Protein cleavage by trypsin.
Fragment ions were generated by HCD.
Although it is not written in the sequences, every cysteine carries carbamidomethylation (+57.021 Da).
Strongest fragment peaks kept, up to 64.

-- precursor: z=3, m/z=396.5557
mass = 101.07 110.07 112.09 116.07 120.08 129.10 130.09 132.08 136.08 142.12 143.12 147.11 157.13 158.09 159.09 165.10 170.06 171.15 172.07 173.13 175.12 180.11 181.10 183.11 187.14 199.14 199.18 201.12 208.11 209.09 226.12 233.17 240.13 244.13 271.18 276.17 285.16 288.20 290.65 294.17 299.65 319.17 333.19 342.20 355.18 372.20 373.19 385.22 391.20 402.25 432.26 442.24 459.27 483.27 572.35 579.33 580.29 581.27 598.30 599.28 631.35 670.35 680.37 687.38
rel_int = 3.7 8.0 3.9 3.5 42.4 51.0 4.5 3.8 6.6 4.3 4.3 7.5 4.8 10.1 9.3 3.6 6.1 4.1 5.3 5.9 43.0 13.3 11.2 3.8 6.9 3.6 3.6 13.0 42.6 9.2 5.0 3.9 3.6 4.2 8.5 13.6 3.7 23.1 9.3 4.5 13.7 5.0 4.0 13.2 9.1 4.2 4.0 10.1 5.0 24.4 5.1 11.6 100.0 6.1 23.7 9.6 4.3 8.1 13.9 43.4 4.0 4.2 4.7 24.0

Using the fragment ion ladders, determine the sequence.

Precursor m/z 396.5557, charge 3+, neutral mass 1186.645 Da.

y series, C-terminal end first, starting from the mass of water plus a proton (19.018):
y1 175.12: +156.10 = R
y2 288.20: +113.08 = L/I
y3 402.25: +114.05 = N
y4 459.27: +57.02 = G
y5 572.35: +113.08 = L/I
y6 687.38: +115.03 = D
Difference between MH+ and the last y ion: 500.27 = a gap (residues unknown)

b series read N-terminus first; origin at a proton (1.007):
b2 226.12: +225.11 = possibly P + Q
b3 373.19: +147.07 = F

Between the cleavages of b 373.19 and y 687.38, by the precursor mass: 128.09 = K

Reading, N- to C-terminus: [225.11 Da]FKDLGNLR (unresolved stretches are given as masses). Mass does not tell L from I, so L stands for either.

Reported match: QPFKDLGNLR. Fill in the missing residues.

QP accounts for the 225.11 gap (calc. 225.111).
The peptide's calculated mass is 1186.646 Da.

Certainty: confident, 99%
Assigned peaks: y1 +R 175.12 | y2 +L 288.20 | y3 +N 402.25 | y4 +G 459.27 | y5 +L 572.35 | y6 +D 687.38 | b2 +QP 226.12 | b3 +F 373.19 | y1-NH3 158.09 | y2-NH3 271.18 | y3-NH3 385.22 | y4-NH3 442.24 | y6-NH3 670.35 | b2-H2O 208.11 | b2-NH3 209.09 | b3-H2O 355.18 | b4-H2O 483.27 | b5-H2O 598.30 | b5-NH3 599.28 | b5-H2O++ 299.65 | a1 101.07 | internal-GN 172.07 | internal-KD 244.13 | internal-FK 276.17 | internal-LGN 285.16 | internal-FKD 391.20 | imm(R-NH3) 112.09 | imm(F) 120.08